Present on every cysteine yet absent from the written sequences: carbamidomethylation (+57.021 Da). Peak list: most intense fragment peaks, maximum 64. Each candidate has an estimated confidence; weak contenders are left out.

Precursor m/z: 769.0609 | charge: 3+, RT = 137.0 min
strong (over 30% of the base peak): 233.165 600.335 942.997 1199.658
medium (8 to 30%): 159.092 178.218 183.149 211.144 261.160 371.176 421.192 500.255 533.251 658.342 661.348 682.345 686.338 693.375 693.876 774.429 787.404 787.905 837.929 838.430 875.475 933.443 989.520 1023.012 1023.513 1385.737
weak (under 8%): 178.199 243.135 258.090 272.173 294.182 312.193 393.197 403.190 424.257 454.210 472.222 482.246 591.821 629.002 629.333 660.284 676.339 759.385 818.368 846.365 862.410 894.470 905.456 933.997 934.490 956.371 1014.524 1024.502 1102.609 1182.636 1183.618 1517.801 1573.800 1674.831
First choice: FICPLTGMWPINTLKCTPR
Estimated probability: 0.99
Modified residues: only the fixed ones | Theoretical neutral mass: 2304.1581 Da | Mass error: +1.2 ppm | Intensity explained: 83% | Bonds covered: 14 of 18 | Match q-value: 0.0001 | Observed mass: 2304.161 Da | Residues whose order the peaks leave open: F1-I2, G7-M8, C16-T17, P18-R19
Interpreted peaks: imm W at 159.092 | PL-CO internal at 183.149 | PL internal at 211.144 | a2 at 233.165 | CP internal at 258.090 | b2 at 261.160 | y2 at 272.173 | PLT-H2O internal at 294.182 | PLT internal at 312.193 | ICP internal at 371.176 | a3 at 393.197 | b3 at 421.192 | CPLT internal at 472.222 | PLTGM internal at 500.255 | y4 at 533.251 | y10-NH3^2 at 591.821 | y10^2 at 600.335 | y16^3 at 629.002 | y16^3 iso1 at 629.333 | y5 at 661.348 | y17^3 at 682.345 | PLTGMW internal at 686.338 | y11^2 at 693.375 | y11^2 iso1 at 693.876 | y6 at 774.429 | y13^2 at 787.404 | y13^2 iso1 at 787.905 | y14^2 at 837.929 | y14^2 iso1 at 838.430 | y7 at 875.475 | y15^2 at 894.470 | y16-H2O^2 at 933.997 | y16-NH3^2 at 934.490 | y16^2 at 942.997 | y8 at 989.520 | y17^2 at 1023.012 | y17^2 iso1 at 1023.513 | y9 at 1102.609 | y10-NH3 at 1182.636 | y10 at 1199.658 | y11 at 1385.737 | y13 at 1573.800

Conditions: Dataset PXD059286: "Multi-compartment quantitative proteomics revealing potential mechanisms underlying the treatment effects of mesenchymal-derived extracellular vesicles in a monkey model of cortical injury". Taxonomy: Macaca mulatta. Sample conditions: material: depleted plasma; health: cortical injury of primary motor cortex; time: 14 days after injury (before second infusion). Proteins were subjected to digestion with trypsin. Instrument: Orbitrap Fusion Lumos (fragmentation by HCD).